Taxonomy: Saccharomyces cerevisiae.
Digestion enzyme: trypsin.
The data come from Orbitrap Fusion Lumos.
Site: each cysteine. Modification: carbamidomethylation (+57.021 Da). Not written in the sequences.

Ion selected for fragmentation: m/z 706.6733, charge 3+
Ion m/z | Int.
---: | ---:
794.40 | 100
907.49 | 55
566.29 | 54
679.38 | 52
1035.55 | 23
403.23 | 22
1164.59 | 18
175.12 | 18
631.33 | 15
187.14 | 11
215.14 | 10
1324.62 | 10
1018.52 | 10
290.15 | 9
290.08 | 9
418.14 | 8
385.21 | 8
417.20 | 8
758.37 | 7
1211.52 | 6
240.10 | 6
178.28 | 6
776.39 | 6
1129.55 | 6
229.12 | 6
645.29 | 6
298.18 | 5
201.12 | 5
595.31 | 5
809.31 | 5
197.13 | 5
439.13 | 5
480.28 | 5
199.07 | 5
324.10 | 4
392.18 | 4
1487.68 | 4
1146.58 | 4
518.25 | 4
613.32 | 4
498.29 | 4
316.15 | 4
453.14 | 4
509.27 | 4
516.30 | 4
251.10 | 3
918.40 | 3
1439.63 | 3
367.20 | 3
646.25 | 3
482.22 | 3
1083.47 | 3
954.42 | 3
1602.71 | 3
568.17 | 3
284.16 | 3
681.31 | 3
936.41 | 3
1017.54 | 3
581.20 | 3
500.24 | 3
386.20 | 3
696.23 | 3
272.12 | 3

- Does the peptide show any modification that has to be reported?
  No, none.

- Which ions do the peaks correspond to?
  y1 175.12 | y2 290.15 | y3 403.23 | y4 566.29 | y5 679.38 | y7 907.49 | y8 1035.55 | y9 1164.59 | y11 1487.68 | y12 1602.71 | b2 215.14 | b5 516.30 | b6 631.33 | b8 954.42 | b9 1083.47 | b10 1211.52 | b11 1324.62 | b12 1439.63 | y3-NH3 386.20 | y8-H2O 1017.54 | y8-NH3 1018.52 | y8-H2O^2 509.27 | y9-H2O 1146.58 | b2-H2O 197.13 | b3-H2O 298.18 | b4-H2O 385.21 | b5-H2O 498.29 | b6-H2O 613.32 | b7-H2O 776.39 | b8-H2O 936.41 | a2 187.14 | int(SL) 201.12 | int(LD) 229.12 | int(CE) 290.08 | int(SLD) 316.15 | int(YC) 324.10 | int(LDY) 392.18 | int(TSLD) 417.20 | int(CEQ) 418.14 | int(DYC) 439.13 | int(YCE) 453.14 | int(DYCE) 568.17 | int(YCEQ) 581.20

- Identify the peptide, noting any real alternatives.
  ITTSLDYCEQLDLYLDR
Reliability: 99%